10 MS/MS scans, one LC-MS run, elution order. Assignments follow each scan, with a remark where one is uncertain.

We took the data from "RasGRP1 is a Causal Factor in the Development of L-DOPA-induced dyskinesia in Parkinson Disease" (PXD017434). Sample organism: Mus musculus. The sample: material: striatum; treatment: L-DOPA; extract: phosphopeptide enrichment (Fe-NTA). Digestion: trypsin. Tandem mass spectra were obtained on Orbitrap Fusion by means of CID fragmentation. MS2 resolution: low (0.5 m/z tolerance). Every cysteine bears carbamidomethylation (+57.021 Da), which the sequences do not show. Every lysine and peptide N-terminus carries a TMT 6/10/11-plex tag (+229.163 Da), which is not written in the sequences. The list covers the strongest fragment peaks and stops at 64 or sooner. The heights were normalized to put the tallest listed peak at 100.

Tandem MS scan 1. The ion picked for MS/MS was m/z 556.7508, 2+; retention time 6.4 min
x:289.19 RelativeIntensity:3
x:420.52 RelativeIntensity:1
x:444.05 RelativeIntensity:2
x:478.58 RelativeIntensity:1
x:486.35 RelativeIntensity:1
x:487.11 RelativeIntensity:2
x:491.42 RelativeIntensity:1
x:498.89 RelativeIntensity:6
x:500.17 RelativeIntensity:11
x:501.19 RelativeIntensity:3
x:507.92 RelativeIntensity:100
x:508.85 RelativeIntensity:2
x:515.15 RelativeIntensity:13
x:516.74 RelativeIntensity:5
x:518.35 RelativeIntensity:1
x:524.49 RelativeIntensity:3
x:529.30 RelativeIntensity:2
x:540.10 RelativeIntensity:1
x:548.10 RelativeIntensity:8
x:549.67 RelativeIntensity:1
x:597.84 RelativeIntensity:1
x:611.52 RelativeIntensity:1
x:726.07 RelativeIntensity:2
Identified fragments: -
Leading candidate: unknown

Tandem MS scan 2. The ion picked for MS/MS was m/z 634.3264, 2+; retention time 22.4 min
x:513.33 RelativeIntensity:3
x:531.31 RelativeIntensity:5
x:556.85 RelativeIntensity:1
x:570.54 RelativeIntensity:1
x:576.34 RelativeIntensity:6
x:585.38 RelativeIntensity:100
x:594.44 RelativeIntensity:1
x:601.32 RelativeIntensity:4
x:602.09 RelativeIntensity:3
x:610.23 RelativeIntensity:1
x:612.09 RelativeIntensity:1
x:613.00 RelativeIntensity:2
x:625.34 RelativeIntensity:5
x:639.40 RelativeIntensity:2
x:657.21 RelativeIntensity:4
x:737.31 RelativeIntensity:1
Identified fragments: -
Leading candidate: no confident match

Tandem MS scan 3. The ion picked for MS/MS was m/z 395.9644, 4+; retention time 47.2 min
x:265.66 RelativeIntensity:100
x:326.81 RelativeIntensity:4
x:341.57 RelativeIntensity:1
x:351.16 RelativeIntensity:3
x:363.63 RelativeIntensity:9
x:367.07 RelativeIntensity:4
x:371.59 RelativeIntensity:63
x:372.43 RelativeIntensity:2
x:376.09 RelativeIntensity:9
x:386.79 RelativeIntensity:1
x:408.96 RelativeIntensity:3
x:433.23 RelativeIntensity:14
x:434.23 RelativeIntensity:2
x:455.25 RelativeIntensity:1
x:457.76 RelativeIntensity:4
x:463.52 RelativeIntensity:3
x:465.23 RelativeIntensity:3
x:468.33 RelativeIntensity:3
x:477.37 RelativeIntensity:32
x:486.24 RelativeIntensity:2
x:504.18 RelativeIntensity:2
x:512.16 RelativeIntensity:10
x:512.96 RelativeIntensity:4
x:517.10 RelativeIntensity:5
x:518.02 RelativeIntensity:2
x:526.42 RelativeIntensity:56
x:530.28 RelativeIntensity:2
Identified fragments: 265.66 (y3^2+), 371.59 (prec-H3PO4^4+), 376.09 (y1), 408.96 (b5-H3PO4^2+), 433.23 (y2), 434.23 (y2 iso1), 457.76 (b5^2+), 465.23 (y6^2+), 468.33 (b2-NH3), 477.37 (b6-H3PO4^2+), 512.16 (y3-H2O), 526.42 (b6^2+), 530.28 (y3)
Leading candidate: VRS[+79.9663]FDHPGK (confidence 0.90)

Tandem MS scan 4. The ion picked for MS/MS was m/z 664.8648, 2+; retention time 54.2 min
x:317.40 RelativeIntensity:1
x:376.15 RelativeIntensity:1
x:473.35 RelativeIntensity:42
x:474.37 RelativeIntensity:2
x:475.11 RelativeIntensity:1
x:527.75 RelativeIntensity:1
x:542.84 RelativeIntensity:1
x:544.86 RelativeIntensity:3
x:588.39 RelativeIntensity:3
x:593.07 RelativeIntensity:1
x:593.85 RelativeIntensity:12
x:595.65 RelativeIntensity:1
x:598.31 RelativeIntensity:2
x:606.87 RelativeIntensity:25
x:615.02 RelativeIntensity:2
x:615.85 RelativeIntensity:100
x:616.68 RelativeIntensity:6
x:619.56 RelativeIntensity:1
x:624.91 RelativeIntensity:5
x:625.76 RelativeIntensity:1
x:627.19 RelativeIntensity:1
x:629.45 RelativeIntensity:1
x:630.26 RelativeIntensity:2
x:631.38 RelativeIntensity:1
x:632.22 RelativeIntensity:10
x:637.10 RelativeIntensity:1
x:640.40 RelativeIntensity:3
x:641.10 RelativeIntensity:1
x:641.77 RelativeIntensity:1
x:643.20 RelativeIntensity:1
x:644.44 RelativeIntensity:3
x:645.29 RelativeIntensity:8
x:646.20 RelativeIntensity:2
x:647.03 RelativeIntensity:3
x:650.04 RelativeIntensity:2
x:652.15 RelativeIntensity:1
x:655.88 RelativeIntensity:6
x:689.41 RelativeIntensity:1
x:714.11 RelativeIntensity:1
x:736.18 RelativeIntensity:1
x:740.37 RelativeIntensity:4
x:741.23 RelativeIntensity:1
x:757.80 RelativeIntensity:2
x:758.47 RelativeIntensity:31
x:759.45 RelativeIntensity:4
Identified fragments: -
Leading candidate: no peptide assigned

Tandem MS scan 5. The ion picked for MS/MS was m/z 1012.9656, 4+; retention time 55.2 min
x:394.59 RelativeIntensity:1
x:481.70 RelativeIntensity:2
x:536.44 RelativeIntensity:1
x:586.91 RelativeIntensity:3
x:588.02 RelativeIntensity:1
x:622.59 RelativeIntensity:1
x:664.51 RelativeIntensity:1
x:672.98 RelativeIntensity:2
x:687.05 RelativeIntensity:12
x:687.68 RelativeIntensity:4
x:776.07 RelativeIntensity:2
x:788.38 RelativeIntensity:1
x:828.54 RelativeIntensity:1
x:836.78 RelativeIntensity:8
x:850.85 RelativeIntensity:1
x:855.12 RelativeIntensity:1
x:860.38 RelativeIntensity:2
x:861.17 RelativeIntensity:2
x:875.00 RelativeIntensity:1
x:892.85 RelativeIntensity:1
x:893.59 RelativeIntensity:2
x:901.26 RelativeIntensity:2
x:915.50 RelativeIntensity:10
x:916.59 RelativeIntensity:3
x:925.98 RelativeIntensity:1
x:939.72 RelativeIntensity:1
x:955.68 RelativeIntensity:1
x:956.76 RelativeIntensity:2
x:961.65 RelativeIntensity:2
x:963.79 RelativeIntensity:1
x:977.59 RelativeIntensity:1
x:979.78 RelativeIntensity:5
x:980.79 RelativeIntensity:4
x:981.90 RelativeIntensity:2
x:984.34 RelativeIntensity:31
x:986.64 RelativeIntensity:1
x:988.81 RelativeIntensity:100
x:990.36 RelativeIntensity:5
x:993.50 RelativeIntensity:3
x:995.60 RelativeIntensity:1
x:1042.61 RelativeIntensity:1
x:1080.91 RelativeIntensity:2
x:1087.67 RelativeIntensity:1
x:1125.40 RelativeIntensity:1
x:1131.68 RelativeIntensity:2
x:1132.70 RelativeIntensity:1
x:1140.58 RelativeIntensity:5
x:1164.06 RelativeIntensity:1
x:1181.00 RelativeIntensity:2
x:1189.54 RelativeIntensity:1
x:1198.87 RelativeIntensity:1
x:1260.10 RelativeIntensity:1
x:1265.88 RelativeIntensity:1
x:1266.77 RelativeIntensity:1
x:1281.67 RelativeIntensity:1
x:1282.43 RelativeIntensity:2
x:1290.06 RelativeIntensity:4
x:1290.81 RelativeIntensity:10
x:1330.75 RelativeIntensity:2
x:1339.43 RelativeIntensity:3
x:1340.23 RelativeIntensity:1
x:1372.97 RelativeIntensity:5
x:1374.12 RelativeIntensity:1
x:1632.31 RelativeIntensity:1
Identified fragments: 586.91 (b7^2+), 687.05 (b9^2+), 776.07 (b18-H3PO4^3+), 836.78 (b12^2+), 961.65 (b5), 988.81 (prec-H3PO4^4+), 990.36 (y15-H3PO4^2+), 1140.58 (y18-H3PO4^2+), 1290.06 (y21-H3PO4^2+), 1290.81 (y20^2+), 1372.97 (b9), 1374.12 (b9 iso1)
Leading candidate: KAESSPNAEPSDEGNS[+79.9663]REHSAGSCTNFQCK (confidence 0.35); or KAESSPNAEPSDEGNSREHS[+79.9663]AGSCTNFQCK (confidence 0.35); or KAESSPNAEPSDEGNSREHSAGS[+79.9663]CTNFQCK (confidence 0.15); or KAESSPNAEPSDEGNSREHSAGSCT[+79.9663]NFQCK (confidence 0.15)
The fragments leave the site open.

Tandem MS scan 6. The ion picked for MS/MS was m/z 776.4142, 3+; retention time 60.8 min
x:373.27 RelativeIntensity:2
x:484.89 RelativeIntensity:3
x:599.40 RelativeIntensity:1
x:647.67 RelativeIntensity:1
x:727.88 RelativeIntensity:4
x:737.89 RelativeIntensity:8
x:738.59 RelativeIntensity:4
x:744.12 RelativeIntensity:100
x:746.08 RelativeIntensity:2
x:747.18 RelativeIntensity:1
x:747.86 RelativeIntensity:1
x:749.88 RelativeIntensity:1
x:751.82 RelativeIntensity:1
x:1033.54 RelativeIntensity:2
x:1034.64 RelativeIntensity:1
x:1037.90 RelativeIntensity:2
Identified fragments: -
Leading candidate: no reliable match

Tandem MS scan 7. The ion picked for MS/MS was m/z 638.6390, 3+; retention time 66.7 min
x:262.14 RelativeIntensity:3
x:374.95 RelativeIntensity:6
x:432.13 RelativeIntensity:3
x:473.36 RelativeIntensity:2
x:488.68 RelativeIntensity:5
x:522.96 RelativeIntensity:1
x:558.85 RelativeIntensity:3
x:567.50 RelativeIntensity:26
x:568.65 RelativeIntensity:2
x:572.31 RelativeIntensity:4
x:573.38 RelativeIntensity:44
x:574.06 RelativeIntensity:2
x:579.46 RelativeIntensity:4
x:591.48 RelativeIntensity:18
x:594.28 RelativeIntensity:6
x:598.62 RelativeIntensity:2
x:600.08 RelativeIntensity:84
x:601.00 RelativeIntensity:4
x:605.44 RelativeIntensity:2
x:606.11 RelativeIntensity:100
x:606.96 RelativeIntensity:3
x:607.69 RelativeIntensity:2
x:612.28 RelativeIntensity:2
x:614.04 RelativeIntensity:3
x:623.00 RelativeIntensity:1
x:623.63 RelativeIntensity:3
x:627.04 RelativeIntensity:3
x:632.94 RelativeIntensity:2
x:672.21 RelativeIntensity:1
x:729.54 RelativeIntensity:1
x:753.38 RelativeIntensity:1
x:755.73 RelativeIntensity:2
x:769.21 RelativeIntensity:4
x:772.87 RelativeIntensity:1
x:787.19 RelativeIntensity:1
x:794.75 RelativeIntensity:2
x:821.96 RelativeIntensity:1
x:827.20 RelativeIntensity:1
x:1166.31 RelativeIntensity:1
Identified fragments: 262.14 (y2), 374.95 (y4^2+), 488.68 (y6^2+), 574.06 (y8-H3PO4^2+), 606.11 (prec-H3PO4^3+), 614.04 (y8-H2O^2+), 623.63 (y9-H3PO4^2+), 632.94 (prec-H2O^3+)
Leading candidate: SSS[+79.9663]VTS[+79.9663]IDKESR (confidence 0.30); or SSS[+79.9663]VT[+79.9663]SIDKESR (confidence 0.20); or SS[+79.9663]SVTS[+79.9663]IDKESR (confidence 0.10); or S[+79.9663]SSVTS[+79.9663]IDKESR (confidence 0.10)
The fragments leave the site open.

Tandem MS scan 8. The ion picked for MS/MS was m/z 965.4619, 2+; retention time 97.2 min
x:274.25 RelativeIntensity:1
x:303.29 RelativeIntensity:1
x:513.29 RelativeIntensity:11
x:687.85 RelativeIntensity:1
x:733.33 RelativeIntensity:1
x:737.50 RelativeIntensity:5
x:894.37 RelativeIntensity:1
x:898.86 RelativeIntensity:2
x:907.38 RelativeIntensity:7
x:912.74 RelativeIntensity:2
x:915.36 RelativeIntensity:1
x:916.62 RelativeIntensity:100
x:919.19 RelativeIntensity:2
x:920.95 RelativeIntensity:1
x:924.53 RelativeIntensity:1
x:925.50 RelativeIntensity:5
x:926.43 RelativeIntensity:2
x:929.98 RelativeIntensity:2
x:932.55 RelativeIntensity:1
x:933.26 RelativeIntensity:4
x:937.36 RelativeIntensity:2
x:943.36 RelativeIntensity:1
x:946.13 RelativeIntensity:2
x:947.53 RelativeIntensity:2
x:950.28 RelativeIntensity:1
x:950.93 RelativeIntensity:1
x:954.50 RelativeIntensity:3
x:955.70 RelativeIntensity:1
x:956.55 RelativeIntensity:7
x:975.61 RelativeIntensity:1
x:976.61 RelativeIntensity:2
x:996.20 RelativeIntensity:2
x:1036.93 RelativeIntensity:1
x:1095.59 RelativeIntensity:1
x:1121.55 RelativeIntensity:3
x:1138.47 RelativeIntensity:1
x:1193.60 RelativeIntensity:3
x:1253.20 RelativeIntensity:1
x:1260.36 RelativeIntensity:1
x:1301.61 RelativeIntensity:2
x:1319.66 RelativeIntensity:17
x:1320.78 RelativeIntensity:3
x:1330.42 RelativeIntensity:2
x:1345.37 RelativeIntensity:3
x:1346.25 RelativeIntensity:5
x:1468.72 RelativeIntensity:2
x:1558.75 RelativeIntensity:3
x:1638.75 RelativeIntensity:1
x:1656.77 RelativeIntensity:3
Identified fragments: 274.25 (y2), 513.29 (b3-H3PO4), 737.50 (y6), 916.62 (prec-H3PO4^2+), 956.55 (prec-H2O^2+), 1095.59 (b9-H3PO4), 1121.55 (y10), 1193.60 (b9), 1319.66 (y12), 1320.78 (y12 iso1), 1558.75 (b13-H3PO4), 1656.77 (b13)
Leading candidate: TLS[+79.9663]PTPSAEGYQDVR (confidence 0.85)

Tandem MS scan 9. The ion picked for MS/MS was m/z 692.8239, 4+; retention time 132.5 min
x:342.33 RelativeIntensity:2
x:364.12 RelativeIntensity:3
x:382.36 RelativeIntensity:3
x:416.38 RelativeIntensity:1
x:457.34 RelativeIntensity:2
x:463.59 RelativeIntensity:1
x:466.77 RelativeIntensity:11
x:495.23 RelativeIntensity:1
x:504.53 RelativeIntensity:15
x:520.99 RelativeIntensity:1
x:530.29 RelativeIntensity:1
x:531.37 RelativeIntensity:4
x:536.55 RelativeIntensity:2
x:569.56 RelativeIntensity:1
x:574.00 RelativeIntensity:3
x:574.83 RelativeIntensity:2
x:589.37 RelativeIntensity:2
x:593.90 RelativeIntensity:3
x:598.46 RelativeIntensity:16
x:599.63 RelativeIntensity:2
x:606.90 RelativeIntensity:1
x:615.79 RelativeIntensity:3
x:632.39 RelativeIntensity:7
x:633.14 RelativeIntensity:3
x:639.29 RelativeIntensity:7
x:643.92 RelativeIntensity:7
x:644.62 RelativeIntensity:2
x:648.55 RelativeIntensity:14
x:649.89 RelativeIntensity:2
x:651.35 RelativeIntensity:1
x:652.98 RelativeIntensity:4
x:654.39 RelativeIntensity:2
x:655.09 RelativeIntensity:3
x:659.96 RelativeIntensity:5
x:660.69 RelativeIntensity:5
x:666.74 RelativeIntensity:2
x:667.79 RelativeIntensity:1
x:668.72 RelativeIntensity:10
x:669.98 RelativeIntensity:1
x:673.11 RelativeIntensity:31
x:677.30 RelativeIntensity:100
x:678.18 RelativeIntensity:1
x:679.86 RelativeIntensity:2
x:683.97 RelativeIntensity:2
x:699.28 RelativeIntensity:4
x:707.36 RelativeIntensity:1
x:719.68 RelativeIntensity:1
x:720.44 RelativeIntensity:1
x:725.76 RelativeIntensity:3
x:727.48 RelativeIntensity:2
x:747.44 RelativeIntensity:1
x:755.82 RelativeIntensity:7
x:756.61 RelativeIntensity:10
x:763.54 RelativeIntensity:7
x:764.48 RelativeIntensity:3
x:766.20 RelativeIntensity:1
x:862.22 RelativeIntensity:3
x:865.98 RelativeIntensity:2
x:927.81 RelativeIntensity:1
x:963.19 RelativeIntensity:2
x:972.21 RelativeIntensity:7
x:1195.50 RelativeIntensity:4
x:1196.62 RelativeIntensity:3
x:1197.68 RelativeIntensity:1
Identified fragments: -
Leading candidate: not identified

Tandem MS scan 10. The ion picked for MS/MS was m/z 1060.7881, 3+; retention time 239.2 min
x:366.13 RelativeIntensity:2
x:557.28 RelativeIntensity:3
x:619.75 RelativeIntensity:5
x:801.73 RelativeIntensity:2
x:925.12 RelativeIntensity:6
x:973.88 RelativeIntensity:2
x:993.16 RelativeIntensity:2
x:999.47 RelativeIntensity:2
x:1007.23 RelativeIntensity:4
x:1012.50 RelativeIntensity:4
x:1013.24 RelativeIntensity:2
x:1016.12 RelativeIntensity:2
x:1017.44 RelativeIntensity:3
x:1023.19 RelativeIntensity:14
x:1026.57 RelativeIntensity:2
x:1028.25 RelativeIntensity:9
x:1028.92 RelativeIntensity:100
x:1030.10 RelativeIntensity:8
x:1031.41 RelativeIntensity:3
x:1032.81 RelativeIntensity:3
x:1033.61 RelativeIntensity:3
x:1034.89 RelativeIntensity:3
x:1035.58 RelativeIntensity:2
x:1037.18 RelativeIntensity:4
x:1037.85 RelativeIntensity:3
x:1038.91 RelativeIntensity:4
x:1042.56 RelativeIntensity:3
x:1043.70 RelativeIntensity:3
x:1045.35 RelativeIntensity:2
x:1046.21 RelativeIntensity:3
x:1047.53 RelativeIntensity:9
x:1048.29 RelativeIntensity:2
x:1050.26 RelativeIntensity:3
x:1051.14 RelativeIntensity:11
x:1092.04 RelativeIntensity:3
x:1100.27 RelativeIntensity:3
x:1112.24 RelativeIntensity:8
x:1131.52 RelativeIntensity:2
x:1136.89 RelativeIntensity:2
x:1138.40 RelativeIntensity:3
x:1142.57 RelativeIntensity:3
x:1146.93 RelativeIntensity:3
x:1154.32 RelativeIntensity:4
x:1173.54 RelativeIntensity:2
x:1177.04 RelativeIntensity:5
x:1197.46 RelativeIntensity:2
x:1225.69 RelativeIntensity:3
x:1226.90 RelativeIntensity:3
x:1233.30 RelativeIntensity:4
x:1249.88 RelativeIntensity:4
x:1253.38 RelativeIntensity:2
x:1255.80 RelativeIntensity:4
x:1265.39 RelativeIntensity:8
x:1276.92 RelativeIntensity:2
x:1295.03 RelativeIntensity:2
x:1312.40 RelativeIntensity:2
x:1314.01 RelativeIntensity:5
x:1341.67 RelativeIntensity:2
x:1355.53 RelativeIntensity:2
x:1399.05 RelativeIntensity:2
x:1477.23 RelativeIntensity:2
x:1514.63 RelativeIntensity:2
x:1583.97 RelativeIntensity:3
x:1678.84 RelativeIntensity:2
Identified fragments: -
Leading candidate: unknown